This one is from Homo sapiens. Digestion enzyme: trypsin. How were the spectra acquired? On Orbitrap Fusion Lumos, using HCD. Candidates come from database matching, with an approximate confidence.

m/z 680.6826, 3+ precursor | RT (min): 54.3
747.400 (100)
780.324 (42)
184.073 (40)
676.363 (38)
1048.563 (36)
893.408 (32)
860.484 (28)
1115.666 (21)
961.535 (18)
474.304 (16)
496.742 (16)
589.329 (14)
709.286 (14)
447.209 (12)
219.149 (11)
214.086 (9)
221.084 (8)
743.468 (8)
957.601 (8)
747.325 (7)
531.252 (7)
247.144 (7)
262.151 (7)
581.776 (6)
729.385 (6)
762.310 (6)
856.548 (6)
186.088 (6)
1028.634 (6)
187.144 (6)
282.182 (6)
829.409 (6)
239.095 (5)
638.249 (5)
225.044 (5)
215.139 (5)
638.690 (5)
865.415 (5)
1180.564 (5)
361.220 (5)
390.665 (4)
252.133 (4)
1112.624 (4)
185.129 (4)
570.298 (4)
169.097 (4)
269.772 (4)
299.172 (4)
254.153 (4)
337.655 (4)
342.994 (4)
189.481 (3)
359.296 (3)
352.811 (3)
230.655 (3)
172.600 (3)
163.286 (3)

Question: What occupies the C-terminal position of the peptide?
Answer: Arginine, symbol R.

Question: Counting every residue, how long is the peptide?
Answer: It has 19 residues.

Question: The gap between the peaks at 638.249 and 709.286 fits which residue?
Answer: The two peaks differ by 71.037; this matches alanine (A), residue mass 71.037.

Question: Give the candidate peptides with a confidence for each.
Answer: FM[Oxidation]DDIAALVSTIASDIVSR 99%

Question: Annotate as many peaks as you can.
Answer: y3-NH3++ (172.60) | internal IA (185.13) | internal TI-CO (187.14) | internal TI (215.14) | y2 (262.15) | y3 (361.22) | y4 (474.30) | y5 (589.33) | b5 (638.25) | y6 (676.36) | b6 (709.29) | y7-H2O (729.39) | y7 (747.40) | b7-H2O (762.31) | b7 (780.32) | b8-CH4SO (829.41) | y8 (860.48) | a8 (865.42) | b8 (893.41) | y9 (961.54) | y10 (1048.56) | b11 (1180.56)
Further peaks fit a co-eluting peptide: VFSATLGLVDIVK (2+), giving b2 (247.14) | y7 (743.47) | y8 (856.55) | y9 (957.60) | y10 (1028.63) | y11 (1115.67)